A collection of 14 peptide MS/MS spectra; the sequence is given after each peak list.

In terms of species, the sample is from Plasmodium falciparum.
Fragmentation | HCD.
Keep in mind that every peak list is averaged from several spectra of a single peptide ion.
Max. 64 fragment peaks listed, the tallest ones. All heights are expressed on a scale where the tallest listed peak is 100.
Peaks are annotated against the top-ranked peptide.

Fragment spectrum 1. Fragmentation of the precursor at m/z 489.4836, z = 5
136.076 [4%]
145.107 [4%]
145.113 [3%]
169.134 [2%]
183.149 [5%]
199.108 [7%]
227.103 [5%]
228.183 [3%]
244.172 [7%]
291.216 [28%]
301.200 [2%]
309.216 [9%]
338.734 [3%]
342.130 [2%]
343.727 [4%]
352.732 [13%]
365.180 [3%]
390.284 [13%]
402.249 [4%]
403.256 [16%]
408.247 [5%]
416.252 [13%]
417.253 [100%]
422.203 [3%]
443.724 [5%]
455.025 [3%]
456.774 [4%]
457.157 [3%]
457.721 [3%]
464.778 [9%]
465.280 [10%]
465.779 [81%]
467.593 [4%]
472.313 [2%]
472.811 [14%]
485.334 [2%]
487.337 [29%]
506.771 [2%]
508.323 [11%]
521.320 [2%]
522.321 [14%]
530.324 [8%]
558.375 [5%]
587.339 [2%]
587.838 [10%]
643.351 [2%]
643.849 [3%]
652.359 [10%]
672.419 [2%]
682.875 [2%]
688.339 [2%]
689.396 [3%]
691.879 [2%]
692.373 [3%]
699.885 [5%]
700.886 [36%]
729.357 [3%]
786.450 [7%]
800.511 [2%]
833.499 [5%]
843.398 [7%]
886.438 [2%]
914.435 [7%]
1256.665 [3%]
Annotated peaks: 291.216 y1 +K[+144.1021], 390.284 y2 +V, 487.337 y3 +P, 244.172 y3++, 558.375 y4 +A, 672.419 y5 +N, 472.811 y6++ +K[+144.1021], 530.324 y7++ +D, 587.838 y8++ +D, 652.359 y9++ +E, 700.886 y10++ +P, 467.593 y10+++, 309.216 b3++ +[+144.1021]-SLK[+144.1021], 352.732 b4++ +S, 833.499 b5 +E, 417.253 b5++, 465.779 b6++ +P, 522.321 b7++ +I, 521.320 y7-H2O++, 643.351 y9-H2O++, 643.849 y9-NH3++, 691.879 y10-H2O++, 692.373 y10-NH3++, 343.727 b4-H2O++, 408.247 b5-H2O++, 456.774 b6-H2O++, 199.108 internal EP-CO, 227.103 internal EP, 342.130 internal PED, 457.157 internal PEDD, 729.357 internal PEDDK[+144.1021], 843.398 internal PEDDK[+144.1021]N, 145.107 tag ion
Ranked matches: {"[+144.1021]-SLK[+144.1021]SEPIPEDDK[+144.1021]NAPVK[+144.1021]": "secure"}
Calculated monoisotopic mass: 2442.3817 Da

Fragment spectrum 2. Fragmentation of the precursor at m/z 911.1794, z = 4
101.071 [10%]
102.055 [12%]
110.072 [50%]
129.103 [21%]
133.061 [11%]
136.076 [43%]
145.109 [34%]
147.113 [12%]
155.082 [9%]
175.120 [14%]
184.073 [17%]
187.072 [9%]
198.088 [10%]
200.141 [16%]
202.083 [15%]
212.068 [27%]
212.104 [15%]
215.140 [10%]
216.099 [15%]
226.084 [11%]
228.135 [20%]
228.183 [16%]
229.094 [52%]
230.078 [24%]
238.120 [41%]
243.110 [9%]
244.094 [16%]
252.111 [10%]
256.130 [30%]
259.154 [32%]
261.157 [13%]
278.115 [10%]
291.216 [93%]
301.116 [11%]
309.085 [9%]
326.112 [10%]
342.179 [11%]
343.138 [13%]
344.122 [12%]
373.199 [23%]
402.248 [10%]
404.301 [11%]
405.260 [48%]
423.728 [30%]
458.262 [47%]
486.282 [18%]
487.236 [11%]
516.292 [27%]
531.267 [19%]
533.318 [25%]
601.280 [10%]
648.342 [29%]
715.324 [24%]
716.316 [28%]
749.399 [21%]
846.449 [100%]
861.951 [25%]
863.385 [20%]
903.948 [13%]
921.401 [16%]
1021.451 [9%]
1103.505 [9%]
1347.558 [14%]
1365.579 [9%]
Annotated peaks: 291.216 y1 +K[+144.1021], 405.260 y2 +N, 533.318 y3 +Q, 648.342 y4 +D, 749.399 y5 +T, 846.449 y6 +P, 423.728 y6++, 531.267 y8++ +NT, 259.154 b1 +[+144.1021]-N, 373.199 b2 +N, 487.236 b3 +N, 601.280 b4 +N, 715.324 b5 +N, 516.292 y3-NH3, 187.072 internal GE, 198.088 internal NT-H2O, 200.141 internal NI-CO, 216.099 internal NT, 228.135 internal NI, 229.094 internal NN, 243.110 internal QN, 244.094 internal QD, 252.111 internal HN, 278.115 internal YN, 301.116 internal GQD, 343.138 internal NNN, 101.071 Q immonium, 102.055 E immonium, 110.072 H immonium, 136.076 Y immonium, 145.109 tag ion
Ranked matches: {"[+144.1021]-NNNNNFGEGQDIQNIHHNVYNNTPTDQNK[+144.1021]": "probable"}
Calculated monoisotopic mass: 3640.6883 Da

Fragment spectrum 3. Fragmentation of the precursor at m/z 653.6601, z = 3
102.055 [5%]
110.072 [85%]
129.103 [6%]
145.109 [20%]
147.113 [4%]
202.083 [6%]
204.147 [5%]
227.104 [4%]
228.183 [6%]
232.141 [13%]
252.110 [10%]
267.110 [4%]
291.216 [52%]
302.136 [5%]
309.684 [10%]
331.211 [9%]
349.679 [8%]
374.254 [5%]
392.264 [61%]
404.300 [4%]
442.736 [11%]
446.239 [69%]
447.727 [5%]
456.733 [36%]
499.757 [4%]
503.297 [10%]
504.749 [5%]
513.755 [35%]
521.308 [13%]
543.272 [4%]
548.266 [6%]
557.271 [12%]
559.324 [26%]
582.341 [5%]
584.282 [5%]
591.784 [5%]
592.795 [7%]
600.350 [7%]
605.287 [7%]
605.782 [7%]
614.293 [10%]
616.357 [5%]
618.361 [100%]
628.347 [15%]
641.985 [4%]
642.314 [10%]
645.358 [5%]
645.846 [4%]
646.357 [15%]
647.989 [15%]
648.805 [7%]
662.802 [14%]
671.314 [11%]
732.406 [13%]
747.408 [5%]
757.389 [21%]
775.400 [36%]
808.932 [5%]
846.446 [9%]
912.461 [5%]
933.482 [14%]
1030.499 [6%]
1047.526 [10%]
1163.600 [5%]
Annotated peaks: 291.216 y1 +K[+144.1021], 392.264 y2 +T, 521.308 y3 +E, 618.361 y4 +P, 309.684 y4++, 732.406 y5 +N, 846.446 y6 +N, 933.482 y7 +S, 1047.526 y8 +N, 592.795 y9++ +H, 232.141 b1 +[+144.1021]-S, 331.211 b2 +V, 446.239 b3 +D, 559.324 b4 +I, 646.357 b5 +S, 775.400 b6 +E, 912.461 b7 +H, 456.733 b7++, 513.755 b8++ +N, 557.271 b9++ +S, 614.293 b10++ +N, 671.314 b11++ +N, 374.254 y2-H2O, 503.297 y3-H2O, 600.350 y4-H2O, 1030.499 y8-NH3, 584.282 y9-NH3++, 648.805 y10-NH3++, 628.347 b5-H2O, 447.727 b7-H2O++, 504.749 b8-H2O++, 548.266 b9-H2O++, 605.287 b10-H2O++, 605.782 b10-NH3++, 662.802 b11-NH3++, 204.147 a1, 747.408 a6, 647.989 parent-NH3+++, 202.083 internal NS, 227.104 internal PE, 252.110 internal HN, 267.110 internal EH, 102.055 E immonium, 110.072 H immonium, 145.109 tag ion
Ranked matches: {"[+144.1021]-SVDISEHNSNNPETK[+144.1021]": "secure"}
Calculated monoisotopic mass: 1957.9585 Da

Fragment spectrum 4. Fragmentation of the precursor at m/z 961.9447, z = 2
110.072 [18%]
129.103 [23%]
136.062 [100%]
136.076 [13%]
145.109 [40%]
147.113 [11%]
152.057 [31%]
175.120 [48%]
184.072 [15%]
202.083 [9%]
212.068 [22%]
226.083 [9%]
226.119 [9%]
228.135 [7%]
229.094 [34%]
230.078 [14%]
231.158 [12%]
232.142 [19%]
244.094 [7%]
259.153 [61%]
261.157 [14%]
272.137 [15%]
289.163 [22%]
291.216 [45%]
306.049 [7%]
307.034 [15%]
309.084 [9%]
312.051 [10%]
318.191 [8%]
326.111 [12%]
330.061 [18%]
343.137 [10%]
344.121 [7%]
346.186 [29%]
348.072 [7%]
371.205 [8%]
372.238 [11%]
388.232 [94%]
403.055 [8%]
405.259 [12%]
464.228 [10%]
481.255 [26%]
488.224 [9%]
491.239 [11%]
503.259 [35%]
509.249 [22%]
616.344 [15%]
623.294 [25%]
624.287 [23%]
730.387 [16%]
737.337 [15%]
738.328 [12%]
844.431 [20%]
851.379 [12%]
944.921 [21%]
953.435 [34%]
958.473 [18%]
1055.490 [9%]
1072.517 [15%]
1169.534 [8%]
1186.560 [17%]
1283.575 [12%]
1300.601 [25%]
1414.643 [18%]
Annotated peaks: 175.120 y1 +R, 289.163 y2 +N, 388.232 y3 +V, 503.259 y4 +D, 616.344 y5 +I, 730.387 y6 +N, 844.431 y7 +N, 958.473 y8 +N, 1072.517 y9 +N, 1186.560 y10 +N, 1300.601 y11 +N, 1414.643 y12 +N, 259.153 b1 +[+144.1021]-N, 346.186 b2 +S, 509.249 b3 +Y, 623.294 b4 +N, 737.337 b5 +N, 851.379 b6 +N, 272.137 y2-NH3, 371.205 y3-NH3, 1055.490 y9-NH3, 1169.534 y10-NH3, 1283.575 y11-NH3, 491.239 b3-H2O, 231.158 a1, 318.191 a2, 481.255 a3, 953.435 parent-NH3++, 228.135 internal NI, 229.094 internal NN, 343.137 internal NNN, 136.076 Y immonium, 145.109 tag ion, 738.328 b5 13C
Ranked matches: {"[+144.1021]-NSYNNNNNNNIDVNR": "secure"}
Calculated monoisotopic mass: 1921.8749 Da

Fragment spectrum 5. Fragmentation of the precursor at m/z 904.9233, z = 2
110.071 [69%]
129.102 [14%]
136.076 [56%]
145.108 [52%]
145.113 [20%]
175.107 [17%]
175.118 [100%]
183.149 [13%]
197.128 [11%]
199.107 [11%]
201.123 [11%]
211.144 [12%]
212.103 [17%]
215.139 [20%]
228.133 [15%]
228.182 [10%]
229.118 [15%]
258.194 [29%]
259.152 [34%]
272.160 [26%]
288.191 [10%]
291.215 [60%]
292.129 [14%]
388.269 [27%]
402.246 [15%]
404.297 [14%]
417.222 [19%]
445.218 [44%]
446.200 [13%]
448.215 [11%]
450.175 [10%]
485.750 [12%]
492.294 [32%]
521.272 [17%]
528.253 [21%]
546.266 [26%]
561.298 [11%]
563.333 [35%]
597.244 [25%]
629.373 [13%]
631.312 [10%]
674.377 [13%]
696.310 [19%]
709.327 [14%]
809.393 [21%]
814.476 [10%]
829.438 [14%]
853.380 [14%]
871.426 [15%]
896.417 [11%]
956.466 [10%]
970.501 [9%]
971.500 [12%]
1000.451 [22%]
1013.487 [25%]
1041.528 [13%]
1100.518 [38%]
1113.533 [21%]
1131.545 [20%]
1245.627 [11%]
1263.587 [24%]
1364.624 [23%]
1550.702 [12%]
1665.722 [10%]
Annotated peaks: 175.118 y1 +R, 450.175 y3 +C[+57.0215]D, 597.244 y4 +F, 696.310 y5 +V, 809.393 y6 +L, 956.466 y7 +F, 1013.487 y8 +G, 1100.518 y9 +S, 1263.587 y10 +Y, 1364.624 y11 +T, 1550.702 y13 +GE, 259.152 b1 +[+144.1021]-N, 445.218 b3 +GE, 546.266 b4 +T, 709.327 b5 +Y, 853.380 b7 +SG, 1000.451 b8 +F, 1113.533 b9 +L, 528.253 b4-H2O, 417.222 a3, 896.417 parent-NH3++, 292.129 internal SGF, 136.076 Y immonium, 145.108 tag ion
Ranked matches: {"[+144.1021]-NGETYSGFLVFC[+57.0215]DR": "secure"}
Calculated monoisotopic mass: 1807.8321 Da

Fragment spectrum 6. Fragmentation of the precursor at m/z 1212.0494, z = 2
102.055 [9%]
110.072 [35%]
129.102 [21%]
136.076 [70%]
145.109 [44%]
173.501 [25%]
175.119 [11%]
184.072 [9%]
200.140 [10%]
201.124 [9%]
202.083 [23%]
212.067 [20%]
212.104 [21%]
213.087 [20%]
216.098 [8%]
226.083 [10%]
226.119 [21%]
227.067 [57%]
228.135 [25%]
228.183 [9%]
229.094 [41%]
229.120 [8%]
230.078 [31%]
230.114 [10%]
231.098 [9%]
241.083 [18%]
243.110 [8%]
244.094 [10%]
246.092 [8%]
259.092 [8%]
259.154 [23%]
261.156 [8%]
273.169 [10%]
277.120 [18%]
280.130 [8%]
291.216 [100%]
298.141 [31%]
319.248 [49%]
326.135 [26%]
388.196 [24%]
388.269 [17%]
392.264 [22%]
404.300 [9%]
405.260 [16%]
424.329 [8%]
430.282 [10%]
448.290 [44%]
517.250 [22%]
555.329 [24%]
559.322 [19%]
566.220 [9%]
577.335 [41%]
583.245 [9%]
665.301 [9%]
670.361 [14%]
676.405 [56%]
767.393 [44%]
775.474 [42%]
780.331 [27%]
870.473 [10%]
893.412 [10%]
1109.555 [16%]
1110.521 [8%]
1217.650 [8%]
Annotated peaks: 175.119 y1 +R, 517.250 y4 +NNN, 767.393 y6 +HI, 1109.555 y9 +IND, 273.169 b1 +[+144.1021]-Q, 388.196 b2 +D, 665.301 b4 +YN, 780.331 b5 +D, 893.412 b6 +L, 110.072 H immonium, 136.076 Y immonium, 145.109 tag ion
Ranked matches: {"[+144.1021]-QDYNDLNC[+57.0215]FINDHINNNR": "secure"}
Calculated monoisotopic mass: 2422.0842 Da

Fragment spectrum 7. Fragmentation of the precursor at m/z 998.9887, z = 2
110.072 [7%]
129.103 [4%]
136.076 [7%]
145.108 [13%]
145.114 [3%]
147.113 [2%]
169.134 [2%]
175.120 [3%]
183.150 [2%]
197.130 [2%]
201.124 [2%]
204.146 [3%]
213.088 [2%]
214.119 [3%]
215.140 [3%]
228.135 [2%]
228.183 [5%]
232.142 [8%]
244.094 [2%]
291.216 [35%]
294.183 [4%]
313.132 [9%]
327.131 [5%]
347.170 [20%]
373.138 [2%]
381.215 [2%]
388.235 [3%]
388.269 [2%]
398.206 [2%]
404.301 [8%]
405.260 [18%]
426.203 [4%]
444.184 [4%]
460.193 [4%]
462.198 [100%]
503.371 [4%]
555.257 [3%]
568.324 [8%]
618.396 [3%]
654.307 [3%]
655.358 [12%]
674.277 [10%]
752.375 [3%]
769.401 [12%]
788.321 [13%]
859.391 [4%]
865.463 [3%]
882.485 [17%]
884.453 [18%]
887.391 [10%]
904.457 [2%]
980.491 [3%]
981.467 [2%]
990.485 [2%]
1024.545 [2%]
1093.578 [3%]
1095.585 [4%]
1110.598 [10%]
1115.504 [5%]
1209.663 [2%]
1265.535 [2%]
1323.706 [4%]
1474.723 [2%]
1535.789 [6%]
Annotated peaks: 291.216 y1 +K[+144.1021], 405.260 y2 +N, 568.324 y3 +Y, 655.358 y4 +S, 769.401 y5 +N, 882.485 y6 +L, 1110.598 y8 +LD, 1209.663 y9 +V, 1323.706 y10 +N, 1535.789 y12 +PD, 232.142 b1 +[+144.1021]-S, 347.170 b2 +D, 462.198 b3 +D, 674.277 b5 +PD, 788.321 b6 +N, 887.391 b7 +V, 1115.504 b9 +LD, 388.235 y2-NH3, 752.375 y5-NH3, 865.463 y6-NH3, 980.491 y7-NH3, 1093.578 y8-NH3, 444.184 b3-H2O, 204.146 a1, 859.391 a7, 990.485 parent-NH3++, 213.088 internal DP, 214.119 internal NV, 228.135 internal LN, 327.131 internal PDN, 426.203 internal PDNV, 654.307 internal PDNVLD, 136.076 Y immonium, 145.108 tag ion
Ranked matches: {"[+144.1021]-SDDPDNVLDLNSYNK[+144.1021]": "secure"}
Calculated monoisotopic mass: 1995.9629 Da

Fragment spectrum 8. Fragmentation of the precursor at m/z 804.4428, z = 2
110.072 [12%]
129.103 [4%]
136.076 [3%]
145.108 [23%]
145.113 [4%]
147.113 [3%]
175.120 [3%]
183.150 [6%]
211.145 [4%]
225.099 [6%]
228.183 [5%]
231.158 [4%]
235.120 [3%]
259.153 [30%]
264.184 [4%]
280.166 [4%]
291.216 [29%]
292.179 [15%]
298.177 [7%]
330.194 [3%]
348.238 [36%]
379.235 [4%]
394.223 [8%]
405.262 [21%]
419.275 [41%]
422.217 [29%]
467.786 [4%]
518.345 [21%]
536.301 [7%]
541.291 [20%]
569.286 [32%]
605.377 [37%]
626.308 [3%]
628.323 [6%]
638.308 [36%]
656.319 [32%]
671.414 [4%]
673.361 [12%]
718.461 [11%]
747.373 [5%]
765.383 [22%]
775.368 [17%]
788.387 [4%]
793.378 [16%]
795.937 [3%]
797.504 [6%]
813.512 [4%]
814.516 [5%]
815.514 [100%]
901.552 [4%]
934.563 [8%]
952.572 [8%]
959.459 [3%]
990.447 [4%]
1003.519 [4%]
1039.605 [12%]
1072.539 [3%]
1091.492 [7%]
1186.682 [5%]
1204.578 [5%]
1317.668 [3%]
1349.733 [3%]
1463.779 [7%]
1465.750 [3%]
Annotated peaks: 291.216 y1 +K[+144.1021], 348.238 y2 +G, 419.275 y3 +A, 518.345 y4 +V, 605.377 y5 +S, 718.461 y6 +I, 815.514 y7 +P, 952.572 y8 +H, 1039.605 y9 +S, 1186.682 y10 +F, 1349.733 y11 +Y, 259.153 b1 +[+144.1021]-N, 422.217 b2 +Y, 569.286 b3 +F, 656.319 b4 +S, 793.378 b5 +H, 1003.519 b7 +PI, 1317.668 b11, 797.504 y7-H2O, 934.563 y8-H2O, 467.786 y8-H2O++, 638.308 b4-H2O, 775.368 b5-H2O, 1072.539 b8-H2O, 231.158 a1, 394.223 a2, 541.291 a3, 628.323 a4, 765.383 a5, 795.937 parent-NH3++, 183.150 internal PI-CO, 211.145 internal PI, 225.099 internal SH, 235.120 internal HP, 280.166 internal PIS-H2O, 298.177 internal PIS, 110.072 H immonium, 136.076 Y immonium, 145.108 tag ion
Ranked matches: {"[+144.1021]-NYFSHPISVAGK[+144.1021]": "secure"}
Calculated monoisotopic mass: 1606.8711 Da

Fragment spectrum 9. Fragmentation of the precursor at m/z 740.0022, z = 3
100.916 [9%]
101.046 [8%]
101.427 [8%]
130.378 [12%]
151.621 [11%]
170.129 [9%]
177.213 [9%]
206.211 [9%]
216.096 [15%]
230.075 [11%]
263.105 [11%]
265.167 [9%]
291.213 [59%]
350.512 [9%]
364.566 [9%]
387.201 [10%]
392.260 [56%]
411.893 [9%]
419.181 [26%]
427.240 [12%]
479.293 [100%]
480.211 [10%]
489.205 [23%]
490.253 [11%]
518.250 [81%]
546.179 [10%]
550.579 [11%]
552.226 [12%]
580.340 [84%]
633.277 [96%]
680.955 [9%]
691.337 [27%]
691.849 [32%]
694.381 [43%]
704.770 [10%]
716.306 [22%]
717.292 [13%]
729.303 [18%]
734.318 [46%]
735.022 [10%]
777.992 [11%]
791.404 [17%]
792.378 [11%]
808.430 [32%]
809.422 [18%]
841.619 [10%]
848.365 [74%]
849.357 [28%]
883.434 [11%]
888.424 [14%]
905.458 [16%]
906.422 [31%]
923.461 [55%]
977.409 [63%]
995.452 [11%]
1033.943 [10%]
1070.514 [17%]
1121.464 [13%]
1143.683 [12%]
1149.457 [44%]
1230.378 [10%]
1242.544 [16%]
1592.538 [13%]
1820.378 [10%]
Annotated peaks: 291.213 y1 +K[+144.1021], 392.260 y2 +T, 479.293 y3 +S, 580.340 y4 +T, 694.381 y5 +N, 808.430 y6 +N, 923.461 y7 +D, 1070.514 y8 +F, 419.181 b2 +[+144.1021]-NC[+57.0215], 518.250 b3 +V, 633.277 b4 +D, 734.318 b5 +T, 848.365 b6 +N, 977.409 b7 +E, 791.404 y6-NH3, 906.422 y7-NH3, 716.306 b5-H2O, 717.292 b5-NH3, 490.253 a3, 216.096 internal TN, 230.075 internal DN, 263.105 internal FD, 809.422 y6 13C, 849.357 b6 13C
Ranked matches: {"[+144.1021]-NC[+57.0215]VDTNENGFDNNTSTK[+144.1021]": "secure"}
Calculated monoisotopic mass: 2216.9848 Da

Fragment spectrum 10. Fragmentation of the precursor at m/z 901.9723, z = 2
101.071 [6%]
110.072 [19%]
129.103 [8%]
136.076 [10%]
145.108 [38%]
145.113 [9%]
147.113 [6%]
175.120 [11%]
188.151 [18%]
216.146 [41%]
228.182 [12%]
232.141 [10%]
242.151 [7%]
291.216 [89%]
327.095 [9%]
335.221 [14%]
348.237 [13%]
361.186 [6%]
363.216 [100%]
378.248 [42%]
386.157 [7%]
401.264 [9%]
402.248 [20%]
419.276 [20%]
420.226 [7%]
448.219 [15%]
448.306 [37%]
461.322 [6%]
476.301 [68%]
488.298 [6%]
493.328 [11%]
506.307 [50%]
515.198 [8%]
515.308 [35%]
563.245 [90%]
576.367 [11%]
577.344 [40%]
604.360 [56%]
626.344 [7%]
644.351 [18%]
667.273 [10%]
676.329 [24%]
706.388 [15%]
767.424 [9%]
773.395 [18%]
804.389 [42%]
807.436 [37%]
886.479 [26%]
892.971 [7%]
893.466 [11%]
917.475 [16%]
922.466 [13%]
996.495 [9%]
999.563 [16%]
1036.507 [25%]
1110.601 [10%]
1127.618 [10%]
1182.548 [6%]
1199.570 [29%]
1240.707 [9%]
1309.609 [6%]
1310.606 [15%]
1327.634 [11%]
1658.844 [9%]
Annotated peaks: 291.216 y1 +K[+144.1021], 378.248 y2 +S, 515.308 y3 +H, 644.351 y4 +E, 773.395 y5 +E, 886.479 y6 +L, 999.563 y7 +I, 1127.618 y8 +Q, 1240.707 y9 +I, 232.141 b1 +[+144.1021]-S, 448.219 b3 +SE, 563.245 b4 +D, 676.329 b5 +I, 804.389 b6 +Q, 917.475 b7 +I, 626.344 y4-H2O, 1110.601 y8-NH3, 420.226 a3, 892.971 parent-H2O++, 893.466 parent-NH3++, 101.071 Q immonium, 110.072 H immonium, 145.108 tag ion
Ranked matches: {"[+144.1021]-SSEDIQILEEHSK[+144.1021]": "secure"}
Calculated monoisotopic mass: 1801.9301 Da

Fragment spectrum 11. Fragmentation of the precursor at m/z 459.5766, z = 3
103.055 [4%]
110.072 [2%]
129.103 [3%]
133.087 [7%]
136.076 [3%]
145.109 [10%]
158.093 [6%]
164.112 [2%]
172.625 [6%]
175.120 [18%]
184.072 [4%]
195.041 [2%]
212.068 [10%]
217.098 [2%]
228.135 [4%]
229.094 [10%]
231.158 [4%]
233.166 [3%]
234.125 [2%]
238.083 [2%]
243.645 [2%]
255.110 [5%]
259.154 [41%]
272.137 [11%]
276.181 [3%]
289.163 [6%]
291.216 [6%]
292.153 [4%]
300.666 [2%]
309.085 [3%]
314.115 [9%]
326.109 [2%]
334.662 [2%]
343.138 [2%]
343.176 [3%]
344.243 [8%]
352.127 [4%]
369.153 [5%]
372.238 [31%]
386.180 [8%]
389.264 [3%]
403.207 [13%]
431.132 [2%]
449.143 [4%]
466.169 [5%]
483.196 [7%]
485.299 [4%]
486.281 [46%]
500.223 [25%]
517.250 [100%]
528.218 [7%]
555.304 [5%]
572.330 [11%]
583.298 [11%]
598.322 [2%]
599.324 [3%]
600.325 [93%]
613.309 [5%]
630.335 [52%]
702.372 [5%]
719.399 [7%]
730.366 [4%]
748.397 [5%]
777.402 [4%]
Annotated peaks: 175.120 y1 +R, 289.163 y2 +N, 403.207 y3 +N, 517.250 y4 +N, 630.335 y5 +I, 777.402 y6 +F, 259.154 b1 +[+144.1021]-N, 372.238 b2 +I, 486.281 b3 +N, 600.325 b4 +N, 158.093 y1-NH3, 272.137 y2-NH3, 386.180 y3-NH3, 500.223 y4-NH3, 613.309 y5-NH3, 583.298 b4-NH3, 730.366 b5-NH3, 231.158 a1, 344.243 a2, 572.330 a4, 228.135 internal IN, 229.094 internal NN, 343.138 internal NNN, 145.109 tag ion
Ranked matches: {"[+144.1021]-NINNFINNNR": "secure"}
Calculated monoisotopic mass: 1375.7078 Da

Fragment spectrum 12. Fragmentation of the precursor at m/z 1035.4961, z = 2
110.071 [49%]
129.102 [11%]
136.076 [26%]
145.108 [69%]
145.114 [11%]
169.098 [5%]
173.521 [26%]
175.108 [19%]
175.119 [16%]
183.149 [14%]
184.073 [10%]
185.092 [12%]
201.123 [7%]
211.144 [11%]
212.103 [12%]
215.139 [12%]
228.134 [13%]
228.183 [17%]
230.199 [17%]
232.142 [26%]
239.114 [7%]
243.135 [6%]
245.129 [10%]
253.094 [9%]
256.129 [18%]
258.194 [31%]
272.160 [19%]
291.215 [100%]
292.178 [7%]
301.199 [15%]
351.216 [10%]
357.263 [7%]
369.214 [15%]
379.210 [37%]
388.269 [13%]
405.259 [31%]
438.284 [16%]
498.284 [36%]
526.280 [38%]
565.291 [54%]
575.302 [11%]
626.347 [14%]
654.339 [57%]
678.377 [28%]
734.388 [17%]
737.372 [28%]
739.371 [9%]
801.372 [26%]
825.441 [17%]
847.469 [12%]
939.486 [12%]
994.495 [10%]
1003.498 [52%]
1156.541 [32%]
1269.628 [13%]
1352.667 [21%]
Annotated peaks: 291.215 y1 +K[+144.1021], 405.259 y2 +N, 565.291 y3 +C[+57.0215], 678.377 y4 +L, 825.441 y5 +F, 939.486 y6 +N, 1156.541 y8 +GC[+57.0215], 1269.628 y9 +L, 232.142 b1 +[+144.1021]-S, 379.210 b2 +F, 526.280 b3 +F, 654.339 b4 +Q, 801.372 b5 +M[+15.9949], 1352.667 y10-CH4SO, 737.372 b5-CH4SO, 351.216 a2, 498.284 a3, 626.347 a4, 1003.498 parent-CH4SO++, 145.108 tag ion
Ranked matches: {"[+144.1021]-SFFQM[+15.9949]LGC[+57.0215]NFLC[+57.0215]NK[+144.1021]": "secure"}
Calculated monoisotopic mass: 2068.9776 Da

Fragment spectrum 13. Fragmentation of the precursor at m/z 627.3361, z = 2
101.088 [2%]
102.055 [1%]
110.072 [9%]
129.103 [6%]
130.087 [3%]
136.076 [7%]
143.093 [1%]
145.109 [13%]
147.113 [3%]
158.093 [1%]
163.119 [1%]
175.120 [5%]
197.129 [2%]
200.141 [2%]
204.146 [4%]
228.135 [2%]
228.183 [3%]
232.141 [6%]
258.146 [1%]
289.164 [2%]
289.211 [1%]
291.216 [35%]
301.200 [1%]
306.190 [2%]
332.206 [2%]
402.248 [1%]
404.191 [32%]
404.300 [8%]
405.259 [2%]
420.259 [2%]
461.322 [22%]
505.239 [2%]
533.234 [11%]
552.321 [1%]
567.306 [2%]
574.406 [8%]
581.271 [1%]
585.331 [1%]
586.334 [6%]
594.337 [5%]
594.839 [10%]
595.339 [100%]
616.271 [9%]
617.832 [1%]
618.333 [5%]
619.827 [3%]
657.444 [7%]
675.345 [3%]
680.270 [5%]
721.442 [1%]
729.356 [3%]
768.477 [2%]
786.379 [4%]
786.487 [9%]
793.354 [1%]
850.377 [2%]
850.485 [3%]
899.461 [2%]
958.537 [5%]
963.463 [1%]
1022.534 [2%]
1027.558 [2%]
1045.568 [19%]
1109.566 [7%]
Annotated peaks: 291.216 y1 +K[+144.1021], 404.300 y2 +L, 461.322 y3 +G, 574.406 y4 +I, 721.442 y5 +M[+15.9949], 850.485 y6 +E, 1022.534 y8 +GD, 232.141 b1 +[+144.1021]-S, 289.164 b2 +G, 404.191 b3 +D, 533.234 b4 +E, 680.270 b5 +M[+15.9949], 793.354 b6 +I, 850.377 b7 +G, 963.463 b8 +L, 657.444 y5-CH4SO, 786.487 y6-CH4SO, 958.537 y8-CH4SO, 616.271 b5-CH4SO, 729.356 b6-CH4SO, 786.379 b7-CH4SO, 899.461 b8-CH4SO, 204.146 a1, 505.239 a4, 595.339 parent-CH4SO++, 618.333 parent-H2O++, 102.055 E immonium, 145.109 tag ion
Ranked matches: {"[+144.1021]-SGDEM[+15.9949]IGLK[+144.1021]": "secure"}
Calculated monoisotopic mass: 1252.6577 Da

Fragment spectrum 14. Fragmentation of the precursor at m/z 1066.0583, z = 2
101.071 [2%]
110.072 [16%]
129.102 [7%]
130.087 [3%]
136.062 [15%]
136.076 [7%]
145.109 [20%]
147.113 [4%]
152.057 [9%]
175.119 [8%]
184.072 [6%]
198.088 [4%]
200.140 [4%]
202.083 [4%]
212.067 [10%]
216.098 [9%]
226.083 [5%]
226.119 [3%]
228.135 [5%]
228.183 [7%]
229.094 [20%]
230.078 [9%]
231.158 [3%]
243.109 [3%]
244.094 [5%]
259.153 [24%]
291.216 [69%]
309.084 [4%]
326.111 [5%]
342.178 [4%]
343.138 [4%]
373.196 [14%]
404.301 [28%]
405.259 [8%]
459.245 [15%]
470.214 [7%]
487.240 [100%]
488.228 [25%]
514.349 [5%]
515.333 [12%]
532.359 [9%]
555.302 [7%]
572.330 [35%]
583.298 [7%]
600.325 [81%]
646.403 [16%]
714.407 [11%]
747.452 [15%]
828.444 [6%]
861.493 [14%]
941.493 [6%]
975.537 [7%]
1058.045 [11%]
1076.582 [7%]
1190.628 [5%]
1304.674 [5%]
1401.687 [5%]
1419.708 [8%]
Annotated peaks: 291.216 y1 +K[+144.1021], 404.301 y2 +I, 532.359 y3 +Q, 646.403 y4 +N, 747.452 y5 +T, 861.493 y6 +N, 975.537 y7 +N, 1076.582 y8 +T, 1190.628 y9 +N, 1304.674 y10 +N, 259.153 b1 +[+144.1021]-N, 373.196 b2 +N, 487.240 b3 +N, 600.325 b4 +I, 941.493 b7 +INN, 514.349 y3-H2O, 515.333 y3-NH3, 1401.687 y11-NH3, 470.214 b3-NH3, 583.298 b4-NH3, 231.158 a1, 459.245 a3, 572.330 a4, 198.088 internal NT-H2O, 200.140 internal NI-CO, 216.098 internal NT, 228.135 internal NI, 229.094 internal NN, 243.109 internal NQ, 342.178 internal NNI, 343.138 internal NNN, 101.071 Q immonium, 145.109 tag ion
Ranked matches: {"[+144.1021]-NNNIINNNTNNTNQIK[+144.1021]": "secure"}
Calculated monoisotopic mass: 2130.1021 Da